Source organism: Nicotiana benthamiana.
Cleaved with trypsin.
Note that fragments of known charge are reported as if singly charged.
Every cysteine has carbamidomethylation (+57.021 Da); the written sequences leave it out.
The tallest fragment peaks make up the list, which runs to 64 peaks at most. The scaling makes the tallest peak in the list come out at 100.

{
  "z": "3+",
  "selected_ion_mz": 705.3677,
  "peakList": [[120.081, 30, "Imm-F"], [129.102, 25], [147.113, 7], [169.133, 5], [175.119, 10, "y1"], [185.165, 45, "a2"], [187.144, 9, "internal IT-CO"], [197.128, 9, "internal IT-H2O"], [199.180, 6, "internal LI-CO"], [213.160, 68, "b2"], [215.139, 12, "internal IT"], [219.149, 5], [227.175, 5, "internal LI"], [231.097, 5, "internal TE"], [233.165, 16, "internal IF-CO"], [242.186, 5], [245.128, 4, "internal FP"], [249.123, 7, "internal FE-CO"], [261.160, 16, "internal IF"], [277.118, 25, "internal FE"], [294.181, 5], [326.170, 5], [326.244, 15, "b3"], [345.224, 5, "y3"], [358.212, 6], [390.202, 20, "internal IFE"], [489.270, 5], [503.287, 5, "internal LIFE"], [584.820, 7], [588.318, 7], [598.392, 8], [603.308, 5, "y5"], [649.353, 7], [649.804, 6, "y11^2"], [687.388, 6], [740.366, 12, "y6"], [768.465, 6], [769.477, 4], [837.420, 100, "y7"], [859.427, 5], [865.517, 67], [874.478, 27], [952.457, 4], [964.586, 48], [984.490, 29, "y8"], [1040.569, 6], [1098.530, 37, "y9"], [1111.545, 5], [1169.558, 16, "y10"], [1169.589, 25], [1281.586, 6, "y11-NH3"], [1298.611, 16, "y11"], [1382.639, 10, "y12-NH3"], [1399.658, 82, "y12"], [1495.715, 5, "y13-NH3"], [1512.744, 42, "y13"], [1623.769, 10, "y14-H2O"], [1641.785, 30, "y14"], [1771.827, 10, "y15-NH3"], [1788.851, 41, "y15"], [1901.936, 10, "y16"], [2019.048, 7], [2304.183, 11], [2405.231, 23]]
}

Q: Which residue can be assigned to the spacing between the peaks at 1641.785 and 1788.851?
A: The separation is 147.066, consistent with phenylalanine (F) at residue mass 147.068.

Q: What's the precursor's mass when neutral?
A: Evaluating 3 × (m/z − 1.00728) gives 2113.081 Da.

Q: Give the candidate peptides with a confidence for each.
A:
- VLIFEITEANFPHEEAVR, probability 99%